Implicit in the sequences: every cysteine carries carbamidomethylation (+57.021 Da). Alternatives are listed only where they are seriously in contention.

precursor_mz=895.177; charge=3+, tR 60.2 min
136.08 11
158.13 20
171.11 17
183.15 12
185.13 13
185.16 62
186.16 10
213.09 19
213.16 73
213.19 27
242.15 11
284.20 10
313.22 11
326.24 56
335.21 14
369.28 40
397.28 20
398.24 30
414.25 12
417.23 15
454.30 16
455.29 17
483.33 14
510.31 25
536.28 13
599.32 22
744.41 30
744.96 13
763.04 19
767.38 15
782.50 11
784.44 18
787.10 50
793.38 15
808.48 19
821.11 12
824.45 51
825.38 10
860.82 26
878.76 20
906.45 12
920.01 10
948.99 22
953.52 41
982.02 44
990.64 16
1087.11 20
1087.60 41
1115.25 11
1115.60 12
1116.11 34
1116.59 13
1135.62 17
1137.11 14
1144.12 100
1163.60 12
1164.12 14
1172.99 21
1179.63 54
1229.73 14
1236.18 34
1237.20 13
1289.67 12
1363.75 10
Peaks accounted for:
ion	m/z
y_6	784.44
y_9 +HTI	1135.62
y_11 +LD	1363.75
y_16++	953.52
y_17++ +G	982.02
y_19++ +PL	1087.11
y_20++ +G	1115.60
y_21++ +G	1144.12
y_22++ +A	1179.63
y_23++ +L	1236.18
y_23+++	824.45
b_2 +LV	213.16
b_3 +L	326.24
b_4 +A	397.28
b_5 +G	454.30
a_2	185.16
a_4	369.28
internal LAG	242.15
internal VLA	284.20
immonium Y	136.08
Leading candidate: LVLAGGPLGLMQAVLDHTIPYLHVR (highly likely, 90%)
Molecular formula: C124H203N33O31S | Explained intensity: 47% | Bond coverage: 10 of 24 | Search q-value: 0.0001 | From protein: Isovaleryl-CoA dehydrogenase, mitochondrial (IVD, P26440) | Protein positions: 288-312 | Species: Homo sapiens | Measured neutral mass: 2682.509 Da

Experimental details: Species of origin: Homo sapiens. Sample details: strain: HepaRG; material: differentiated HepaRG cells. Protein cleavage by trypsin. Measured on 6550 iFunnel Q-TOF LC/MS.